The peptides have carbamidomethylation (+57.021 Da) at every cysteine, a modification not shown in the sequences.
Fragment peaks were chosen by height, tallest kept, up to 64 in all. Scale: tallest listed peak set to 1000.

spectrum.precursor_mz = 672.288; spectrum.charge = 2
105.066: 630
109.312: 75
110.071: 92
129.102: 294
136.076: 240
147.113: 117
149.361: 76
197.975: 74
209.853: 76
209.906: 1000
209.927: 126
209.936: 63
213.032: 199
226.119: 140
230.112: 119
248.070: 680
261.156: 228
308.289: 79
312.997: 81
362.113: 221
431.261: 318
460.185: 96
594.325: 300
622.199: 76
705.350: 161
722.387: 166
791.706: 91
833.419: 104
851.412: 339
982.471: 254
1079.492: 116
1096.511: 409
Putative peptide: SCNMEQYGLNK, probability 0.99
Modified residues: only the fixed ones | Formula: C54H86N16O20S2 | Calculated monoisotopic mass: 1342.5646 Da | Matched intensity: 52% | Bonds covered: 7 of 10 | Measured neutral mass: 1342.561 Da | Residues the ladder does not order: S1-C2, M4-E5, G8-L9
Interpreted peaks: 147.11 y1; 261.16 y2; 431.26 y4; 594.33 y5; 722.39 y6; 982.47 y8; 1096.51 y9; 248.07 b2; 362.11 b3; 622.20 b5; 129.10 y1-H2O; 705.35 y6-NH3; 833.42 y7-H2O; 1079.49 y9-NH3; 136.08 imm Y

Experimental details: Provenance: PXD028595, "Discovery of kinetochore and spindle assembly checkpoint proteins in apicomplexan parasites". Sample origin: Plasmodium berghei anka. Sample details: strain: ANKA; extract: immunoprecipitation (on-bead digest). Spectra from Q Exactive HF.